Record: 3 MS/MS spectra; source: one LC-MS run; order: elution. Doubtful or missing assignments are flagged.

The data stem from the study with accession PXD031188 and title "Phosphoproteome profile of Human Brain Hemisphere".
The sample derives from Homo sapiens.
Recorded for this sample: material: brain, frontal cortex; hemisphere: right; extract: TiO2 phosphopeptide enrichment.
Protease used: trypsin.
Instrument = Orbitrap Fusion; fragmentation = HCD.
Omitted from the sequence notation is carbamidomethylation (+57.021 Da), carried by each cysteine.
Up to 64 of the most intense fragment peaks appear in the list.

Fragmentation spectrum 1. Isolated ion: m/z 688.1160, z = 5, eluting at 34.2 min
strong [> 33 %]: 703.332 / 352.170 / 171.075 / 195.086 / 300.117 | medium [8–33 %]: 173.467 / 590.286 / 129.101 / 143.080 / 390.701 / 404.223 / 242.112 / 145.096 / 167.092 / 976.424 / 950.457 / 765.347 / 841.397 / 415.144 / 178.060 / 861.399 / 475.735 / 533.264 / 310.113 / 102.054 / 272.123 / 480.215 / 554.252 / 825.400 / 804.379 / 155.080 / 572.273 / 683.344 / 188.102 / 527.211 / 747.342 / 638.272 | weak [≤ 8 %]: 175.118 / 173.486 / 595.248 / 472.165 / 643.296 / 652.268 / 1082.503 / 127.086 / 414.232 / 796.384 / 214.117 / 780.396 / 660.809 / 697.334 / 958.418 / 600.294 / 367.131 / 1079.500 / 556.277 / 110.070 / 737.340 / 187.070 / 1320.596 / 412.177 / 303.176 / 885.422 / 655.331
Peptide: no confident match

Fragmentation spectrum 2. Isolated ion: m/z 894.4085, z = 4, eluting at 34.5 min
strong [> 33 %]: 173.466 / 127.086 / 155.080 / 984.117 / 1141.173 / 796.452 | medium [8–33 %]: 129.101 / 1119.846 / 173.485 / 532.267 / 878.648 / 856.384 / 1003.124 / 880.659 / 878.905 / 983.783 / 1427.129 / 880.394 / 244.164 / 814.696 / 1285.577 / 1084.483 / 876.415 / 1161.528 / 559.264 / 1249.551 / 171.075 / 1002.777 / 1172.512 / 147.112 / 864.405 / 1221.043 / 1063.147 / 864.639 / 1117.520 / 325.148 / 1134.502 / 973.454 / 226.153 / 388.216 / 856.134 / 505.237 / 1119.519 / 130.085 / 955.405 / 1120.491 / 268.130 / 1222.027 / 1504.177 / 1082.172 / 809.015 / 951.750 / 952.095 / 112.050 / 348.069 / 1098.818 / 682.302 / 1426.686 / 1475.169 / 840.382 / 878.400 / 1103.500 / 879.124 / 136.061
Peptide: GPP[Oxidation]GPM[Oxidation]GPP[Oxidation]GLAGPP[Oxidation]GESGREGAP[Oxidation]GAEGSP[Oxidation]GRDGSP[Oxidation]GAK
Probability correct: 30%
Marked peaks: 127.09 a2 | 129.10 y1-18 | 130.09 y1-17 | 147.11 y1 | 155.08 b2 | 268.13 b3 | 325.15 b4 | 388.22 y4 | 505.24 b6-64 | 532.27 y6 | 559.26 y12^2+ | 682.30 y22^3+ | 878.40 precursor-64^4+ | 878.65 precursor-64^4+ M+1 | 878.91 precursor-64^4+ M+2 | 973.45 y10 | 983.78 y32^3+ | 984.12 y32^3+ M+1 | 1002.78 y33^3+ | 1117.52 y12 | 1120.49 b25-18^2+ | 1134.50 b13 | 1172.51 y25^2+ | 1221.04 y26^2+ | 1249.55 y27^2+ | 1475.17 y32^2+

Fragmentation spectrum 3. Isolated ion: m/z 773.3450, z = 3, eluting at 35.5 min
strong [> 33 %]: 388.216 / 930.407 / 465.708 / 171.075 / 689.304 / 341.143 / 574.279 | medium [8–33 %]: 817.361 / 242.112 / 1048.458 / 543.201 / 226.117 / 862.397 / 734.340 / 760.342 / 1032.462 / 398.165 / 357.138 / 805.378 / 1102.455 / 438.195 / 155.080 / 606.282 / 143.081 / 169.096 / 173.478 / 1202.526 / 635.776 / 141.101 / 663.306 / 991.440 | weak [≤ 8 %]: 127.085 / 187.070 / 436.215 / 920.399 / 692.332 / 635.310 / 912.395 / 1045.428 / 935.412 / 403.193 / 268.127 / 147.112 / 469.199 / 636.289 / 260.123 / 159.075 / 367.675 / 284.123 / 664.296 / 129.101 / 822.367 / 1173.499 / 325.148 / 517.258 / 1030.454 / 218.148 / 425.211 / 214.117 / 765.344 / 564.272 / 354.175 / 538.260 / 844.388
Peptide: none found